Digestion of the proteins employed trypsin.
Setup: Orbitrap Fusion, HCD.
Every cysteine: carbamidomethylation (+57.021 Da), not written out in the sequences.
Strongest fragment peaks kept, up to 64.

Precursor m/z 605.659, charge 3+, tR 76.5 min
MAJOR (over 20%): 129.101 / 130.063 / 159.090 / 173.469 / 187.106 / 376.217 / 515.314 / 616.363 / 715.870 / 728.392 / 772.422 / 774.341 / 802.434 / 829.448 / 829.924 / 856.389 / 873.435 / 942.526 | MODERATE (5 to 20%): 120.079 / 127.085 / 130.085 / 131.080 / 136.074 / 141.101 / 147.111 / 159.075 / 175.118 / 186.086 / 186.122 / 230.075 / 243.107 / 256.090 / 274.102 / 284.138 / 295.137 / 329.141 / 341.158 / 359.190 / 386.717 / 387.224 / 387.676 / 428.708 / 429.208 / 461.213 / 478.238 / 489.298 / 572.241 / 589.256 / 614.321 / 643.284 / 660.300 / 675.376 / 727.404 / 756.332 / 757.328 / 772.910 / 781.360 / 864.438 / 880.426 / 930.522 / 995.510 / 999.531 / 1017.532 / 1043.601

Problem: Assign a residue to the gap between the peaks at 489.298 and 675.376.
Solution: The spacing of 186.078 matches tryptophan (W), whose residue mass is 186.079.

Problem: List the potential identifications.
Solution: QFANQANVIGPWIQTK
P(correct): 99%
Lower-ranked matches: none close

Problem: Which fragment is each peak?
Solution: 147.111 y1 | 376.217 y3 | 489.298 y4 | 675.376 y5 | 772.422 y6 | 386.717 y6(2+) | 829.448 y7 | 942.526 y8 | 461.213 b4 | 589.256 b5 | 660.300 b6 | 774.341 b7 | 873.435 b8 | 129.101 y1-H2O | 130.085 y1-NH3 | 359.190 y3-NH3 | 572.241 b5-NH3 | 643.284 b6-NH3 | 756.332 b7-H2O | 757.328 b7-NH3 | 856.389 b8-NH3 | 341.158 GPW internal | 120.079 imm(F) | 159.090 imm(W)

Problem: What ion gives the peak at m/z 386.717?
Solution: m/z 386.717 is assigned as y6(2+), that is, the last 6 residues (PWIQTK), charge 2+.